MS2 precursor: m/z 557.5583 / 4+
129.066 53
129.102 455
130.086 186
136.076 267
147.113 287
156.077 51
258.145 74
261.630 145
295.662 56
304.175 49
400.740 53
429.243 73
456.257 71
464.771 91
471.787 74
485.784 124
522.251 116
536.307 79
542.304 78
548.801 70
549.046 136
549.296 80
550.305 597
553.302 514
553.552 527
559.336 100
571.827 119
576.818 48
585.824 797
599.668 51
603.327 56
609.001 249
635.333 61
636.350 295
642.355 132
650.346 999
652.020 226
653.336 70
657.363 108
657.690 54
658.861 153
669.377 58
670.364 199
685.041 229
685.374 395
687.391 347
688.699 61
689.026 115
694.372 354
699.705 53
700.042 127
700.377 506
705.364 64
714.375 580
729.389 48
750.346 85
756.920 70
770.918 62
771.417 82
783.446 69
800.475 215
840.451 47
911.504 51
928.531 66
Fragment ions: y1 +K at 147.113; y4 +RQQ at 559.336; y5 +Q at 687.391; y6 +L at 800.475; y6²⁺ at 400.740; y7 +Q at 928.531; y7²⁺ at 464.771; y12²⁺ at 729.389; b7²⁺ at 429.243; b8²⁺ +I at 485.784; b9²⁺ +E at 550.305; b10²⁺ +A at 585.824; b11²⁺ +E at 650.346; b12²⁺ +Q at 714.375; b13²⁺ +L at 770.918; b15³⁺ +QR at 609.001; b17³⁺ +QQ at 694.372; y1-H2O at 129.102; y1-NH3 at 130.086; y2-NH3 at 258.145; y4-NH3 at 542.304; y5-NH3 at 670.364; y6-NH3 at 783.446; y7-NH3 at 911.504; y7-NH3²⁺ at 456.257; b7-NH3 at 840.451; b10-H2O²⁺ at 576.818; b12-H2O²⁺ at 705.364; precursor-NH3⁴⁺ at 553.302; precursor-NH3⁴⁺+i at 553.552; b13²⁺+i at 771.417
Candidate peptides:
1. LNRRVMSIEAEQLQRQQK - 99%
Formula: C92H163N33O29S | Intensity explained: 64% | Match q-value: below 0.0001 | From protein: Transport and Golgi organization protein 11 (LOC113492732, A0A7E5VCY9) | Taxon: Trichoplusia ni | Precursor neutral mass: 2226.204 Da | Order not shown by the fragments: L1-M6

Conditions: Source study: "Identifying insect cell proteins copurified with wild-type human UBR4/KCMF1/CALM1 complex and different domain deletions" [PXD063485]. The biological material was derived from Trichoplusia ni. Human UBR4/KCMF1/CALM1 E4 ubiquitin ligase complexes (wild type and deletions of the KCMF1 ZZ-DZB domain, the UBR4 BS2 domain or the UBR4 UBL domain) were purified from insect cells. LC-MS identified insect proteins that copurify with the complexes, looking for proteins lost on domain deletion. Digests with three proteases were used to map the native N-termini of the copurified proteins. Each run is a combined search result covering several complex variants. Conditions of this sample: strain: High Five cells; material: purified recombinant human UBR4/KCMF1/CALM1 complex with copurified insect proteins; extract: HisTrap affinity and size-exclusion purification. Peptides were produced with trypsin as the protease. The fragmentation method was HCD, and the measurements were made on Orbitrap Exploris 480.